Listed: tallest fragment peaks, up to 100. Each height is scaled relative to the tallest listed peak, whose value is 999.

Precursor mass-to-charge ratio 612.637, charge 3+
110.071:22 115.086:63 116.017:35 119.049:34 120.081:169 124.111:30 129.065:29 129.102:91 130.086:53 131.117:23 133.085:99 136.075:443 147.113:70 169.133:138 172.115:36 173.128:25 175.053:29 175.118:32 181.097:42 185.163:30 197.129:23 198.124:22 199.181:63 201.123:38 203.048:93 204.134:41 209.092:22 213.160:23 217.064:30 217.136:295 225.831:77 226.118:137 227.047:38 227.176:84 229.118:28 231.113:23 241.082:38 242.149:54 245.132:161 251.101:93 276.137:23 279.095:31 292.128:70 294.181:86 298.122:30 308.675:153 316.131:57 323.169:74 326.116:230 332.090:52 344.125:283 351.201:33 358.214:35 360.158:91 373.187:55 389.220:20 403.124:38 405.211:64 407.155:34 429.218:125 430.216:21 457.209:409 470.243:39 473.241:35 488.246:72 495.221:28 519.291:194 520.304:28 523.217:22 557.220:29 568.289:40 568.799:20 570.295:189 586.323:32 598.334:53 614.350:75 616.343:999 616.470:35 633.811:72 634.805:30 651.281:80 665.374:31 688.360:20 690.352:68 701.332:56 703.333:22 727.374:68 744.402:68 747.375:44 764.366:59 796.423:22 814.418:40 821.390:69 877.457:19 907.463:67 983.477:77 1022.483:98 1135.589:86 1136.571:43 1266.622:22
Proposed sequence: C(+39.99)TVLLMLDYQPPQFK
ID confidence: fair
Measured neutral mass: 1834.889 Da
Assignments: 147.11 = y1 | 294.18 = y2 | 519.29 = y4 | 616.34 = y5 | 308.68 = y5 2+ | 744.40 = y6 | 907.46 = y7 | 1022.48 = y8 | 568.29 = y9 2+ | 1266.62 = y10 | 633.81 = y10 2+ | 690.35 = y11 2+ | 796.42 = y13 2+ | 344.13 = b3 | 457.21 = b4 | 570.30 = b5 | 701.33 = b6 | 814.42 = b7 | 129.10 = y1-H2O | 130.09 = y1-NH3 | 405.21 = y3-NH3 | 727.37 = y6-NH3 | 227.05 = b2-H2O | 326.12 = b3-H2O | 116.02 = a1 | 217.06 = a2 | 316.13 = a3 | 429.22 = a4 | 173.13 = int. TV-CO | 185.16 = int. VL-CO | 198.12 = int. QP-CO | 199.18 = int. LL-CO | 201.12 = int. TV | 213.16 = int. VL | 217.14 = int. LM-CO | 226.12 = int. QP | 227.18 = int. LL | 229.12 = int. LD | 245.13 = int. LM | 251.10 = int. DY-CO | 279.10 = int. DY | 292.13 = int. YQ | 323.17 = int. QPP | 358.21 = int. LLM | 360.16 = int. MLD | 373.19 = int. PQF | 407.16 = int. DYQ | 473.24 = int. LMLD | 523.22 = int. MLDY | 120.08 = imm. F | 136.08 = imm. Y

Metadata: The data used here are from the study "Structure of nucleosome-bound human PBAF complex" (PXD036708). The biological source of the sample is Homo sapiens. Experimental condition: strain: Expi293F; material: purified recombinant PBAF complex bound to acetylated nucleosome; treatment: DSS cross-linking with ADP-BeF3. Cleaved with trypsin. The peptide ions were fragmented by HCD; the mass spectrometer was Q Exactive.